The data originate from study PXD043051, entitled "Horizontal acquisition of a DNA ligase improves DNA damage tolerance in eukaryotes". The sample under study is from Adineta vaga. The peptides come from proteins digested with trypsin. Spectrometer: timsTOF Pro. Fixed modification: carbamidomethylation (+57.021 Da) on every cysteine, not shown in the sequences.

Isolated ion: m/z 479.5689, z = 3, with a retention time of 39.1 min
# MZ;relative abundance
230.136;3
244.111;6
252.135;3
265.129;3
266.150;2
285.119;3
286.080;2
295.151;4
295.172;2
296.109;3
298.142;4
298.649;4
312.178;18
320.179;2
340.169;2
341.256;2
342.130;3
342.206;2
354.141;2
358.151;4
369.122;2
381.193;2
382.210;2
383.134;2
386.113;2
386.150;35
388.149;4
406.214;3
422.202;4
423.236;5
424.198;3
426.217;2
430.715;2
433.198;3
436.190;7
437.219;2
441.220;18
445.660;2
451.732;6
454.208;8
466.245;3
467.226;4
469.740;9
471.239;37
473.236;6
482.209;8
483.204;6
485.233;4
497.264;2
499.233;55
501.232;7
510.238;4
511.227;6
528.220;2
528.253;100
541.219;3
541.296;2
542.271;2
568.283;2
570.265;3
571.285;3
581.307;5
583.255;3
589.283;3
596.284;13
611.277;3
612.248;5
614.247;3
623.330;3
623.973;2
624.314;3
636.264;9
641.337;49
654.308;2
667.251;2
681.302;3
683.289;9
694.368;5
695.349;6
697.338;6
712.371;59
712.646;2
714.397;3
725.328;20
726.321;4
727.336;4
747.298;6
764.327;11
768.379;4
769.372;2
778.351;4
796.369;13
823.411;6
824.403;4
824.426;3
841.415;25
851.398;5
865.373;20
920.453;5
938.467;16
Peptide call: GT[Dehydrated]MNIPEALSEHR (0.85)
Elemental formula: C60H97N19O20S; Theoretical neutral mass: 1435.6878 Da; Mass error: -2.0 ppm
Assignments:
- y_4, 528.25
- y_6, 712.37
- b_5, 499.23
- y_5, 641.34
- a_5, 471.24
- b_4, 386.15
- y_7, 841.42
- b_7, 725.33
- y_3, 441.22
- y_2, 312.18
- y_8, 938.47
- b_6, 596.28
- b_8, 796.37
- y_8²⁺, 469.74
- b_5-NH3, 482.21
- a_7, 697.34
- y_7-H2O, 823.41
- y_6-NH3, 695.35
- a_3, 244.11
- y_4-NH3, 511.23
- y_6-H2O, 694.37
- y_8-H2O, 920.45
- y_4-H2O, 510.24
- internal PEA, 298.14
- y_2-NH3, 295.15
- b_8-H2O, 778.35
- internal LSEH, 467.23
- y_5-H2O, 623.33
- y_5-NH3, 624.31
- y_3-NH3, 424.20
- internal SEH, 354.14
- b_4-NH3, 369.12